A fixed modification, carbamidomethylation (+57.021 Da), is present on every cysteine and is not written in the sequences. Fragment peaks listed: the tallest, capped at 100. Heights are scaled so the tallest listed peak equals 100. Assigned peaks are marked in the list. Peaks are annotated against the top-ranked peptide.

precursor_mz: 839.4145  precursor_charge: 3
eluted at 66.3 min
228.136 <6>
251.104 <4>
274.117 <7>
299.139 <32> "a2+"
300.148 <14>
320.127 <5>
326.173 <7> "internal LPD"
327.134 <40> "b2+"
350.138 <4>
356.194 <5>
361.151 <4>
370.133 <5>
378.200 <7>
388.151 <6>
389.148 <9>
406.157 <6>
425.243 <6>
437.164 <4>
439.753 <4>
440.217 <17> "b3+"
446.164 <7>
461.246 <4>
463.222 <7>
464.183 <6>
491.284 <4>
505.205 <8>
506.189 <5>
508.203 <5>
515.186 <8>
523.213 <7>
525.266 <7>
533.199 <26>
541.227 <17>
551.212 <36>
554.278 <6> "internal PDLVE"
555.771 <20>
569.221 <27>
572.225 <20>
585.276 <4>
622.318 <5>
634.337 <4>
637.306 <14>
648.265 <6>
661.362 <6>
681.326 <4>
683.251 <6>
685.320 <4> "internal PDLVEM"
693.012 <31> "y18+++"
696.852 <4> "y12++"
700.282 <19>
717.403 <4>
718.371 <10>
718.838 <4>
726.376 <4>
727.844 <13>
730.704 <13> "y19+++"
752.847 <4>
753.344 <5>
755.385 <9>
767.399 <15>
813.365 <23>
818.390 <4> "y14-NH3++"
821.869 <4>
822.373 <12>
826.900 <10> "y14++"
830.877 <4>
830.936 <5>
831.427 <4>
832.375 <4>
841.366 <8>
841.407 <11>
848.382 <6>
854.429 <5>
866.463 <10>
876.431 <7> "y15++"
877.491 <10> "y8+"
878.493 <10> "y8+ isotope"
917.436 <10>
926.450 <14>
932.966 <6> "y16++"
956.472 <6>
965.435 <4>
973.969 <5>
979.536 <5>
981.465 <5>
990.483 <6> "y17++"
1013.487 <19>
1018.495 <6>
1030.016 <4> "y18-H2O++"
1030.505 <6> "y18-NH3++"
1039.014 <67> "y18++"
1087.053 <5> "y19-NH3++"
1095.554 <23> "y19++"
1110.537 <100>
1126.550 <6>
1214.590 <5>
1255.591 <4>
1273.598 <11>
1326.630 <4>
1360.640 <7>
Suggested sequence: YYLPDLVEMHNYTPAHSIQPK (prob. 0.90)
Calculated mass: 2515.2206 Da; Bonds covered: 8 of 20; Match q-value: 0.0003; Precursor neutral mass: 2515.222 Da; Order not shown by the fragments: E8-M9, H10-T13, P14-K21

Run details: In terms of species, the sample is from Adineta vaga. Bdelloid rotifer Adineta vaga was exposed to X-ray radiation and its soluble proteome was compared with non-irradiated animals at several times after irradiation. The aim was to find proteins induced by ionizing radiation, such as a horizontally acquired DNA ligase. Conditions of this sample: material: whole animal soluble protein extract. enzyme=trypsin. Note that the instrument was timsTOF Pro.